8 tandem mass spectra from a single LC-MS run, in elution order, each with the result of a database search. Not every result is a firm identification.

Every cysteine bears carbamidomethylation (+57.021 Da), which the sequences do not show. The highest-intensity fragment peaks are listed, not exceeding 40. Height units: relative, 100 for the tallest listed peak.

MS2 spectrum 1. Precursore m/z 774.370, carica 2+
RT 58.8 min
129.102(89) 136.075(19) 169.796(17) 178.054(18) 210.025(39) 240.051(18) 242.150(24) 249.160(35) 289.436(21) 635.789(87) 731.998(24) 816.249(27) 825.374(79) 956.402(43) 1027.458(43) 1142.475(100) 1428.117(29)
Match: LYKDAMEYAAESR at M+1
Confidence: 90%
Modifications: none
Ion assignments: 136.075 imm(Y); 249.160 a2; 635.789 y11^2; 825.374 y7; 1027.458 y9; 1142.475 y10

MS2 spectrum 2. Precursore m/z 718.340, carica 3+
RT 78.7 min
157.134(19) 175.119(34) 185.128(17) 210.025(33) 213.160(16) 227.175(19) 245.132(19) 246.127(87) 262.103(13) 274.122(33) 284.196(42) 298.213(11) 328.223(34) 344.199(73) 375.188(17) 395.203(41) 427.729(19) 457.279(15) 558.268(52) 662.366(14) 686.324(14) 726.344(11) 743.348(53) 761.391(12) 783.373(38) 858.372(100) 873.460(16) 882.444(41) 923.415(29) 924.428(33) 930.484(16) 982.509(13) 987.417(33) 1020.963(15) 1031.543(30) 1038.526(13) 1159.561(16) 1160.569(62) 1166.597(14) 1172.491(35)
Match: LAEQFHGVVGGAEN(deam)GQYGYR
Confidence: 99%
Modifications: deamidation on N14
Ion assignments: 157.134 a2; 175.119 y1; 185.128 b2; 395.203 y3; 558.268 y4; 686.324 y5; 726.344 b6; 743.348 y6; 783.373 b7; 858.372 y7; 882.444 b8; 987.417 y8; 1038.526 b10; 1166.597 b12; 1172.491 y11

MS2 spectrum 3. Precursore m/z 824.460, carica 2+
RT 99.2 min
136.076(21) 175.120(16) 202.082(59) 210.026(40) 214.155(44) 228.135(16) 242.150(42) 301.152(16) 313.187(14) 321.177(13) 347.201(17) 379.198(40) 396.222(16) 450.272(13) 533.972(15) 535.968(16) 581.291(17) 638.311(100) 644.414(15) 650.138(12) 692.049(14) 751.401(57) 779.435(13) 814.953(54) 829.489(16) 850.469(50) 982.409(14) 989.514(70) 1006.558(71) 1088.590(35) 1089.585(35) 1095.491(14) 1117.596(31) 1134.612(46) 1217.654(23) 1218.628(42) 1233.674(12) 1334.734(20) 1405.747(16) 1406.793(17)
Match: QLATVQGVVIGPYSSK at M+1
Confidence: 99%
Modifications: none
Ion assignments: 136.076 imm(Y); 214.155 a2; 228.135 int VQ; 242.150 b2; 313.187 b3; 321.177 y3; 396.222 b4-H2O; 581.291 y5; 638.311 y6; 751.401 y7; 779.435 b8-H2O; 814.953 prec-H2O^2; 850.469 y8; 989.514 y10-NH3; 1006.558 y10; 1117.596 y11-NH3; 1134.612 y11; 1233.674 y12; 1334.734 y13; 1405.747 y14

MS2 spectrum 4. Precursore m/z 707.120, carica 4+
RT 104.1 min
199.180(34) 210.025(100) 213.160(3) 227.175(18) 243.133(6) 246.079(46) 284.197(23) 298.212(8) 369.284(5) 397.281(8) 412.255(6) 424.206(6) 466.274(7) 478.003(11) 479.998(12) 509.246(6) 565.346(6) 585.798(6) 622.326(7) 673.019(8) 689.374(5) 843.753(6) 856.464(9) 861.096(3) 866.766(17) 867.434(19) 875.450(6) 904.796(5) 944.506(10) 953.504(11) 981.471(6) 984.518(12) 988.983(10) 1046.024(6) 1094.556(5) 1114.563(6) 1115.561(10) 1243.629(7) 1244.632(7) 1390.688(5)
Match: LLATQAHLGSTNLNFQMQQYVYKR at M+1
Confidence: 75%
Other contenders: LLATQAHLGSTN(deam)LNFQMQQYVYKR - 5%; LLATQAHLGSTNLN(deam)FQMQQYVYKR - 5%; another sequence or form - 15%
The 1 Da shift has two readings: isotope or deamidation.
Ion assignments under the best match: 199.180 a2; 227.175 b2; 298.212 b3; 466.274 y3; 565.346 y4; 856.464 y6; 866.766 y22^3; 984.518 y7; 988.983 y16^2; 1115.561 y8; 1243.629 y9; 1244.632 y9+i; 1390.688 y10

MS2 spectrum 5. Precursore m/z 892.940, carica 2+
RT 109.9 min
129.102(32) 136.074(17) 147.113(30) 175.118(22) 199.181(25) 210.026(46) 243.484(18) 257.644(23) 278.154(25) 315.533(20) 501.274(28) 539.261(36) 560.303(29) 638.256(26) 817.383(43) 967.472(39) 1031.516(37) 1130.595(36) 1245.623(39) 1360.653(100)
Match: VRGPEYDTLVDNFMK at M+1
Confidence: 90%
Modifications: none
Ion assignments: 129.102 y1-H2O; 136.074 imm(Y); 147.113 y1; 278.154 y2; 539.261 y4; 817.383 b7; 1031.516 b9; 1130.595 b10; 1245.623 b11

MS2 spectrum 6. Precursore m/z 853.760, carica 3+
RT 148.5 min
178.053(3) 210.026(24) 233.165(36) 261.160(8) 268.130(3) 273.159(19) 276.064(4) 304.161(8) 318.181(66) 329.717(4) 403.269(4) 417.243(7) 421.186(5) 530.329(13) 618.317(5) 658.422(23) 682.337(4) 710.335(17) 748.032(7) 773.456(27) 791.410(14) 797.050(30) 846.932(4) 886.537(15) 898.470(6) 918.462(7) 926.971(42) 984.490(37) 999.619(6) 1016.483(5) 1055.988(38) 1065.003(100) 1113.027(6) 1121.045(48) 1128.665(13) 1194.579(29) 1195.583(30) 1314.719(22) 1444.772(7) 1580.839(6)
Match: GIFICDGSQHEADELIDKLIER at M+1
Confidence: 99%
Modifications: only the fixed ones
Ion assignments: 233.165 int IF-CO; 261.160 int IF; 276.064 int CD; 304.161 y2; 318.181 b3; 329.717 y5^2; 417.243 y3; 530.329 y4; 658.422 y5; 773.456 y6; 886.537 y7; 898.470 y15^2; 918.462 y16-NH3^2; 926.971 y16^2; 984.490 y17^2; 999.619 y8; 1055.988 y18-NH3^2; 1121.045 y19^2; 1128.665 y9; 1194.579 y20^2; 1314.719 y11; 1580.839 y13

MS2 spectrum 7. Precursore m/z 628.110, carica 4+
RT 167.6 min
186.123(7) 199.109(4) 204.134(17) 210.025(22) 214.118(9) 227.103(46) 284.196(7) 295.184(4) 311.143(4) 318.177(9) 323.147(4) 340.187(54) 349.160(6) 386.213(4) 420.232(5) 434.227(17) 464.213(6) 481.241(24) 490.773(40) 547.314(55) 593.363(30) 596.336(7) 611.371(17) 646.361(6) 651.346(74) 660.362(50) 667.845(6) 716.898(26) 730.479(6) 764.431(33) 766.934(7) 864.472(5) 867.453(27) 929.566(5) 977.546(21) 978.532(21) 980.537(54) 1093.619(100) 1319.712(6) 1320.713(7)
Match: THLRDMIILPELVGGVIGIYNGK at M+1
Confidence: 99%
Modifications: none
Ion assignments: 186.123 y2-H2O; 199.109 int PE-CO; 204.134 y2; 214.118 int VGG; 227.103 int PE; 284.196 int IGI; 318.177 y3; 340.187 int LPE; 434.227 b7^2; 464.213 y4-NH3; 481.241 y4; 490.773 b8^2; 547.314 b9^2; 651.346 y6; 660.362 b11^2; 716.898 b12^2; 764.431 y7; 864.472 b16-NH3^2; 867.453 b7; 977.546 y10; 980.537 b8; 1093.619 b9; 1319.712 b11; 1320.713 b11+i

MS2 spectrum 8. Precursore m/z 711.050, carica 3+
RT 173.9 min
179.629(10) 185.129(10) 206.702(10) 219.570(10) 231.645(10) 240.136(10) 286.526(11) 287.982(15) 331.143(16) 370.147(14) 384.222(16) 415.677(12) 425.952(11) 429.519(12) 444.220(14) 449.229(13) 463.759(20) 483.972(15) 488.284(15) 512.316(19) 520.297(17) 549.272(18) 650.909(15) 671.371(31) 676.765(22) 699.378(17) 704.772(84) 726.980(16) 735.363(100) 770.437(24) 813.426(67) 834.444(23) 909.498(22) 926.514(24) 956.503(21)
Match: QAMLVGVNLLADAVSVTM(ox)GPK at M+1
Confidence: 90%
Modifications: oxidation on M18
Ion assignments: 331.143 b3; 384.222 y4-CH4SO; 444.220 b4; 549.272 y5; 671.371 y7-CH4SO; 699.378 b7; 735.363 y7; 770.437 y8-CH4SO; 813.426 b8; 834.444 y8; 909.498 b9-NH3; 926.514 b9; 956.503 y10-CH4SO

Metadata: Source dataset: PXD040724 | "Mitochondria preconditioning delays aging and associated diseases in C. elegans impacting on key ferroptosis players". Species sampled: Caenorhabditis elegans. The sample: material: whole worms; extract: tryptic digest of worm lysate. For digestion, trypsin was used. The spectra were recorded on Q Exactive.